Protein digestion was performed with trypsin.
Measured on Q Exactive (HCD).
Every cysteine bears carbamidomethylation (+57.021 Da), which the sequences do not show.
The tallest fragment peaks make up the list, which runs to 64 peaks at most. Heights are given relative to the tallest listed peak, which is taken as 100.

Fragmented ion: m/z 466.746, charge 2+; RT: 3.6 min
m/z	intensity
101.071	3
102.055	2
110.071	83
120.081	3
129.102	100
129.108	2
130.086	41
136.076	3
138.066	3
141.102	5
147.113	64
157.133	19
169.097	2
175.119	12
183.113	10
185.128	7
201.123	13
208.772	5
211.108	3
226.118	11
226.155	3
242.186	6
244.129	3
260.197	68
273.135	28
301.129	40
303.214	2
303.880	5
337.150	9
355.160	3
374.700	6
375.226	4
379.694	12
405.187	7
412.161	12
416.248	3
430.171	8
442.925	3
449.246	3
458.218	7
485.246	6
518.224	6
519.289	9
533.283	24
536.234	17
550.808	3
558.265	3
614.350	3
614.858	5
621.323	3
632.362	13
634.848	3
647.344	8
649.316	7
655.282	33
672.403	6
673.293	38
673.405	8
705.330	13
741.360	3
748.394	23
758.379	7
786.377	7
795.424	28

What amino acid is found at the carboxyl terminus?
K, lysine.

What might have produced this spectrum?
HYEKDIK (prob. 0.99)

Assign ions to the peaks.
147.113 = y1; 260.197 = y2; 375.226 = y3; 632.362 = y5; 795.424 = y6; 301.129 = b2; 430.171 = b3; 558.265 = b4; 673.293 = b5; 337.150 = b5++; 786.377 = b6; 129.102 = y1-H2O; 130.086 = y1-NH3; 242.186 = y2-H2O; 614.350 = y5-H2O; 412.161 = b3-H2O; 655.282 = b5-H2O; 273.135 = a2; 758.379 = a6; 244.129 = int(KD); 536.234 = int(YEKD); 102.055 = E immonium; 110.071 = H immonium; 136.076 = Y immonium

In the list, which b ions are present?
b2, b3, b4, b5 and b6.

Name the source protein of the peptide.
Serine beta-lactamase-like protein LACTB, mitochondrial (LACTB, P83111), residues 222 to 228.

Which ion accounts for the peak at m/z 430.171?
It is b3 at m/z 430.171: the first 3 residues (HYE), charge 1+.